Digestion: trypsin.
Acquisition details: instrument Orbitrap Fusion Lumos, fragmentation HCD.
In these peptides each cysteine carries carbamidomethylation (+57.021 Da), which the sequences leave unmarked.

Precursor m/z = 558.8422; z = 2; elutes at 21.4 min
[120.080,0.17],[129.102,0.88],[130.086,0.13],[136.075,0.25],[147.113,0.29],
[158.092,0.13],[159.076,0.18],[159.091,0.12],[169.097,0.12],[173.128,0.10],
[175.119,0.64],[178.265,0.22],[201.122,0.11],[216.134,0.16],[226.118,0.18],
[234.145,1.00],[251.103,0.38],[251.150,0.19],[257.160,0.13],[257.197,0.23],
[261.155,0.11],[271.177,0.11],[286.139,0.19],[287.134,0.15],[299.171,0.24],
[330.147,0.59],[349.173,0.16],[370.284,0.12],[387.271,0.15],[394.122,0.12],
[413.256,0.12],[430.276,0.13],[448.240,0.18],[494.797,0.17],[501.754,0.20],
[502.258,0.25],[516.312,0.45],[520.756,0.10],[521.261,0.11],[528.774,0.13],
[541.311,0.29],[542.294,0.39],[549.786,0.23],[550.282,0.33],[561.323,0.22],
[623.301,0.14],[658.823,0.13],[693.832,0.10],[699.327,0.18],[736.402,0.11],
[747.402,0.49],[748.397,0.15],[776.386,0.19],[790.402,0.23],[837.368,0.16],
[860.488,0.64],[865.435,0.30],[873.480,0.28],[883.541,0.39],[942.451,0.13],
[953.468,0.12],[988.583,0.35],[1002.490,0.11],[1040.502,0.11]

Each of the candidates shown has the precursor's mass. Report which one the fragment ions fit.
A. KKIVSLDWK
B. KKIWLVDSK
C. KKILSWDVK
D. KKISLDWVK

Choice B, KKIWLVDSK.

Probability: 99%
Fragment assignments: 147.113: y1, 234.145: y2, 349.173: y3, 448.240: y4, 561.323: y5, 747.402: y6, 860.488: y7, 988.583: y8, 494.797: y8++, 257.197: b2, 370.284: b3, 883.541: b7, 129.102: y1-H2O, 130.086: y1-NH3, 216.134: y2-H2O, 413.256: int. IWL, 159.091: imm(W)